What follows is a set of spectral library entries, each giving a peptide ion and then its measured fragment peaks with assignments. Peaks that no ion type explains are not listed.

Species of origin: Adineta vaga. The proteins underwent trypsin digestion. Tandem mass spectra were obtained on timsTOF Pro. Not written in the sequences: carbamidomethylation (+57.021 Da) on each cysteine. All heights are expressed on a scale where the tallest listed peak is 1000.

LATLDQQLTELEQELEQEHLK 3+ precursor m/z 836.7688
286.177;291 <b3>, 381.250;216 <b4-H2O>, 397.257;374 <y3>,
526.304;360 <y4>, 624.339;322 <b6-H2O>, 641.818;262 <y10++>,
654.358;383 <y5>, 762.874;214 <y12++>, 775.393;237 <y19+++>,
783.397;638 <y6>, 813.401;233 <y13++>, 830.763;211 <prec-H2O+++>,
831.103;360 <prec-H2O+++ iso1>, 883.489;314 <b8>, 896.485;341 <y7>,
933.975;263 <y15++>, 989.487;223 <y16-NH3++>, 1025.533;210 <y8>,
1047.018;246 <y17-NH3++>, 1055.519;1000 <y17++>, 1112.067;388 <y18++>,
1112.562;600 <y18++ iso1>, 1153.580;346 <y9>, 1162.584;540 <y19++>,
1282.627;322 <y10>
Certainty: very strong

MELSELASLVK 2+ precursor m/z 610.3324
217.083;94 <int SE>, 233.095;207 <a2>, 261.091;159 <b2>,
330.168;75 <int ELS>, 359.269;87 <y3>, 374.175;108 <b3>,
401.201;104 <int SELA>, 443.248;48 <int LSEL>, 446.297;126 <y4>,
461.211;47 <b4>, 517.336;280 <y5>, 601.329;86 <prec-H2O++>,
630.415;167 <y6>, 759.460;331 <y7>, 846.493;1000 <y8>,
959.577;979 <y9>, 1088.620;294 <y10>
Certainty: very strong

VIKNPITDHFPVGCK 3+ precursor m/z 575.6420
356.229;94 <int IKN>, 364.167;166 <y3>, 422.710;167 <y7++>,
455.299;343 <b4>, 509.797;104 <b9++>, 530.749;156 <y9++>,
560.286;1000 <y5>, 564.277;101 <int PITDH>, 583.320;189 <b10++>,
587.287;124 <y10++>, 587.794;143 <y10++ iso1>, 635.820;693 <y11++>,
683.835;95 <y12-H2O++>, 692.838;416 <y12++>, 707.356;442 <y6>,
711.344;151 <int PITDHF>, 747.878;151 <y13-H2O++>, 748.377;161 <y13-NH3++>,
756.886;580 <y13++>, 757.387;726 <y13++ iso1>, 813.434;268 <y14++>,
959.439;143 <y8>, 1060.485;292 <y9>
Certainty: very strong

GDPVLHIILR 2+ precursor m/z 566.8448
251.150;56 <int LH>, 326.219;60 <y5++>, 341.182;69 <a4>,
369.177;58 <b4>, 384.267;62 <y3-NH3>, 401.292;165 <y3>,
477.322;94 <int LHII>, 480.821;571 <y8++>, 482.263;63 <b5>,
514.373;292 <y4>, 538.337;88 <y9++>, 651.430;819 <y5>,
764.514;1000 <y6>, 863.589;255 <y7>, 960.629;161 <y8>
Certainty: very strong